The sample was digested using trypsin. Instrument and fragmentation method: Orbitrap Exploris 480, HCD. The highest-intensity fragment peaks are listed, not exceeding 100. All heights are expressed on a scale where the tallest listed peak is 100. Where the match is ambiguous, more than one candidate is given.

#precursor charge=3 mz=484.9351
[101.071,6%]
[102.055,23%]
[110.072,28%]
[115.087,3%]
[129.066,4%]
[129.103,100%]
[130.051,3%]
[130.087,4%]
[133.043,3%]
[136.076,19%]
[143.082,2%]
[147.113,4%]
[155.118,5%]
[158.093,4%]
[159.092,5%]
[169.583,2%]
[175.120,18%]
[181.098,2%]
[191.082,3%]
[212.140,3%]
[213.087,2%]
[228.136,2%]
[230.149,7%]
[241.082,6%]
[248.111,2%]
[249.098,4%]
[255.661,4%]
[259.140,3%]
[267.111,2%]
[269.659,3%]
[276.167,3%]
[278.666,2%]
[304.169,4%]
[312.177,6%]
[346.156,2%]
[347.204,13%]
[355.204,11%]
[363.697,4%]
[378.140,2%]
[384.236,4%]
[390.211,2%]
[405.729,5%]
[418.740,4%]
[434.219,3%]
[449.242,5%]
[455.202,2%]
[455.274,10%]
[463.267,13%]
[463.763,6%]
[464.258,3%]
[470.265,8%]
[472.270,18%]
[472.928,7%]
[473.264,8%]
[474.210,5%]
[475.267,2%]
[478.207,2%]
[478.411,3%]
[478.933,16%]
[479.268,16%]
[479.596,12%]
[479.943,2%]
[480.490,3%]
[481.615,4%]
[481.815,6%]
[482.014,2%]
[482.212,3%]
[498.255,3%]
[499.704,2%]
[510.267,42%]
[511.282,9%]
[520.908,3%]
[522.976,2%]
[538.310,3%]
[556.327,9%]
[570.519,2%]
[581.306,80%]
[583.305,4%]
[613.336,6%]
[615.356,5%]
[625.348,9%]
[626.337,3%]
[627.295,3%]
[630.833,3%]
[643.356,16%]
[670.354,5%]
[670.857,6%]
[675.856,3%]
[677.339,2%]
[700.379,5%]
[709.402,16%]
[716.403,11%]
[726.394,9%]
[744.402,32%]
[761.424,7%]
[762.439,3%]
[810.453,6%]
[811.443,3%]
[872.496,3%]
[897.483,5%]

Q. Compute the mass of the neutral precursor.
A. Multiplying (m/z − 1.00728) by 3 gives a neutral mass of 1451.783 Da.

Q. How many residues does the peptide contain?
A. Peptide length = 13 residues.

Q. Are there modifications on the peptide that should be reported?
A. No.

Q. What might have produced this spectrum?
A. RINATSTKAYATR (near certain)

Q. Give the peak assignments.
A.
* 136.076 = immonium Y
* 158.093 = y1-NH3
* 175.120 = y1
* 212.140 = internal TK-H2O
* 228.136 = internal IN
* 230.149 = internal TK
* 259.140 = y2-NH3
* 269.659 = b5-H2O++
* 276.167 = y2
* 278.666 = b5++
* 347.204 = y3
* 355.204 = y6++
* 363.697 = b7-H2O++
* 384.236 = b3
* 405.729 = y7++
* 449.242 = y8++
* 455.274 = b4
* 463.267 = b9-H2O++
* 463.763 = b9-NH3++
* 472.270 = b9++
* 478.933 = prec-H2O+++
* 479.268 = prec-NH3+++
* 510.267 = y4
* 538.310 = b5-H2O
* 556.327 = b5
* 581.306 = y5
* 583.305 = y11-H2O++
* 615.356 = a6
* 625.348 = b6-H2O
* 630.833 = b12-H2O++
* 643.356 = b6
* 709.402 = y6
* 716.403 = a7
* 726.394 = b7-H2O
* 744.402 = b7
* 810.453 = y7
* 872.496 = b8
* 897.483 = y8

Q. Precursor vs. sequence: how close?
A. Compared with the calculated m/z (484.9354), the error amounts to -0.7 ppm.

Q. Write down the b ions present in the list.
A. b3, b4, b5, b6, b7, b8 and b9.